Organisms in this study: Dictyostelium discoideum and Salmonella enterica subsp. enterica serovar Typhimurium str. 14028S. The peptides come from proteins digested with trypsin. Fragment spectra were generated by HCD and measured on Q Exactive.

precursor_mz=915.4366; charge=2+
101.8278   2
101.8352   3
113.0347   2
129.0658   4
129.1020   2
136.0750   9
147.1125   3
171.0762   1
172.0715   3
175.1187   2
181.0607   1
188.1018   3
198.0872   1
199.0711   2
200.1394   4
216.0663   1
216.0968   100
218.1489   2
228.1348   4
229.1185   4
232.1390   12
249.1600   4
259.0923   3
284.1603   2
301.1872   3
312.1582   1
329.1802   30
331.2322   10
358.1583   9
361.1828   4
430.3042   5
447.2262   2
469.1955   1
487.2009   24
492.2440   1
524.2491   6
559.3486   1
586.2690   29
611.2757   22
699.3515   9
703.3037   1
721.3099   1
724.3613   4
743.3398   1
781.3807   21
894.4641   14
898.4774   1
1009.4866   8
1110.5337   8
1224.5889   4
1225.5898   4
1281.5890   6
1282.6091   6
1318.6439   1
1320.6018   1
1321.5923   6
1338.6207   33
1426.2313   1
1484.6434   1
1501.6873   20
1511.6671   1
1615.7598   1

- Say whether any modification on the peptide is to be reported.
  No, nothing to report.

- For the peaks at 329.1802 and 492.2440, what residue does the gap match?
  Peak-to-peak difference 163.0638; matches tyrosine (Y), residue mass 163.0633.

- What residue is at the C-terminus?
  Arginine [R].

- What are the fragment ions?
  175.1187 [y1 +R]; 232.1390 [y2 +G]; 361.1828 [y3 +E]; 524.2491 [y4 +Y]; 611.2757 [y5 +S]; 724.3613 [y6 +I]; 781.3807 [y7 +G]; 894.4641 [y8 +L]; 1009.4866 [y9 +D]; 1110.5337 [y10 +T]; 1224.5889 [y11 +N]; 1281.5890 [y12 +G]; 1338.6207 [y13 +G]; 1501.6873 [y14 +Y]; 216.0968 [b2 +TN]; 329.1802 [b3 +I]; 492.2440 [b4 +Y]; 1320.6018 [y13-H2O]; 1321.5923 [y13-NH3]; 1484.6434 [y14-NH3]; 198.0872 [b2-H2O]; 199.0711 [b2-NH3]; 312.1582 [b3-NH3]; 703.3037 [b7-NH3]; 188.1018 [a2]; 301.1872 [a3]; 172.0715 [int. GN]; 200.1394 [int. NI-CO]; 228.1348 [int. NI]; 229.1185 [int. DL]; 136.0750 [imm. Y]; 1225.5898 [y11 M+1]

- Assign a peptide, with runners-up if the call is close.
  * TNIYGGNTDLGISYEGR (0.99)

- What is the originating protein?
  Uncharacterized protein (DDB_G0267570, Q55GP7, Dictyostelium discoideum), residues 426 to 442.

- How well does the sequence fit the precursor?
  Taking 915.4369 as the calculated m/z, the error equals -0.3 ppm.

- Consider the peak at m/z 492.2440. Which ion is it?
  Peak m/z 492.2440 -> b4: the first 4 residues (TNIY), charge 1+.

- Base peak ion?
  The signal at m/z 216.0968 corresponds to b2, namely the first 2 residues (TN), charge 1+.